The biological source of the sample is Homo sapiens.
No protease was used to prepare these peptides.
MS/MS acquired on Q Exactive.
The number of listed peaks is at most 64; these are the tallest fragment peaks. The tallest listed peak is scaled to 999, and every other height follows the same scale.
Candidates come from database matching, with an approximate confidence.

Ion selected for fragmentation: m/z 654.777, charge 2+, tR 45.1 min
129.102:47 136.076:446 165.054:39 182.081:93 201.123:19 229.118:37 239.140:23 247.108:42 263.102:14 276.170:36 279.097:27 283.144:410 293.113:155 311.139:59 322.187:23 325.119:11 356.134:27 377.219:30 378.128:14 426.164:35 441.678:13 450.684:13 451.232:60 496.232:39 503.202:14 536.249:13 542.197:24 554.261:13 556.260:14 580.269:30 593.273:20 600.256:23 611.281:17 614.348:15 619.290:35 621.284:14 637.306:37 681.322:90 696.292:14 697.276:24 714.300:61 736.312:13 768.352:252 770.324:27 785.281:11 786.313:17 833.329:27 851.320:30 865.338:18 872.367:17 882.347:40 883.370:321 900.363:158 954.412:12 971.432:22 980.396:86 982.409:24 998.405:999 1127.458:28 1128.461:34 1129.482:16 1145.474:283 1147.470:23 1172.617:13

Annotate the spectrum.
322.19 [y2]; 451.23 [y3]; 580.27 [y4]; 681.32 [y5]; 768.35 [y6]; 883.37 [y7]; 998.41 [y8]; 1145.47 [y9]; 311.14 [b2]; 426.16 [b3]; 980.40 [y8-H2O]; 1127.46 [y9-H2O]; 1128.46 [y9-NH3]; 283.14 [a2]; 263.10 [internal FD]; 378.13 [internal FDD]; 136.08 [imm. Y]

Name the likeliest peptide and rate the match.
YFDDSTEERF, 99%

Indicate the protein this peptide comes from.
Serum response factor-binding protein 1 (SRFBP1, Q8NEF9), residues 260 to 269.

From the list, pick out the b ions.
b2 and b3.